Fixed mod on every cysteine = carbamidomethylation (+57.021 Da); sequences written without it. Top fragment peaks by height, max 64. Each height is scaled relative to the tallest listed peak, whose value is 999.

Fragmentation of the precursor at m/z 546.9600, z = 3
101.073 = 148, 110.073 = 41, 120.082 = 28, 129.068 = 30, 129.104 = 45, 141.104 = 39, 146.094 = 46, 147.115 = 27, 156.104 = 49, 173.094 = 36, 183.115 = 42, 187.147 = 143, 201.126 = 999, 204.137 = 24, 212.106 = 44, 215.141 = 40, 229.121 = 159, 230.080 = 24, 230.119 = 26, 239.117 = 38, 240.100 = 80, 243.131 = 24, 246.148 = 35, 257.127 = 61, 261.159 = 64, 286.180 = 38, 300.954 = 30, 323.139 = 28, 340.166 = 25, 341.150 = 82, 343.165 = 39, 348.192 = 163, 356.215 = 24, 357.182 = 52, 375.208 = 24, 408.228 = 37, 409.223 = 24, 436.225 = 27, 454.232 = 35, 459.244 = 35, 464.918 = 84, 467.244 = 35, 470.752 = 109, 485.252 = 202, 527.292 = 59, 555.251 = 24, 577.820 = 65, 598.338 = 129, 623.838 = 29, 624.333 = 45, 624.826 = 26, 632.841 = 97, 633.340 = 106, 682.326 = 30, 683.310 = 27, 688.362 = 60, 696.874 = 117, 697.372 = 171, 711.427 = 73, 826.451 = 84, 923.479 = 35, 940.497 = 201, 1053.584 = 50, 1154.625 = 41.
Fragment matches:
- 147.115: y1 +K
- 204.137: y2 +G
- 261.159: y3 +G
- 348.192: y4 +S
- 485.252: y5 +H
- 243.131: y5++
- 598.338: y6 +L
- 711.427: y7 +L
- 356.215: y7++
- 826.451: y8 +D
- 940.497: y9 +N
- 470.752: y9++
- 1053.584: y10 +I
- 527.292: y10++
- 577.820: y11++ +T
- 229.121: b2 +DI
- 357.182: b3 +Q
- 1154.625: b10
- 129.104: y1-H2O
- 467.244: y5-H2O
- 632.841: y12-H2O++
- 633.340: y12-NH3++
- 696.874: y13-H2O++
- 697.372: y13-NH3++
- 201.126: a2
- 187.147: int(TI-CO)
- 215.141: int(TI)
- 230.080: int(ND)
- 257.127: int(QQ)
- 343.165: int(IND)
- 101.073: imm Q
- 110.073: imm H
Proposed peptide: DIQQTINDLLHSGGK (0.99)
Chemical formula: C69H115N21O25
Theoretical neutral mass: 1637.8373 Da
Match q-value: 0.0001

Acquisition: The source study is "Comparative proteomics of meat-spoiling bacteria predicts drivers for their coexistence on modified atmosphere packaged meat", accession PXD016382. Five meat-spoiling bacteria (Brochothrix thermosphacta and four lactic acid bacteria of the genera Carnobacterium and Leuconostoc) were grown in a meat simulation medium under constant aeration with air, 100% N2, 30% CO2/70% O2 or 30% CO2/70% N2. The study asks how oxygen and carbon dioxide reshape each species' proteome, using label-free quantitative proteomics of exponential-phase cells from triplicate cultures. Recorded for this sample: material: bacterial cells; medium: meat simulation medium; time: exponential growth phase. The proteins underwent trypsin digestion. Instrument: Q Exactive HF-X; fragmentation: HCD.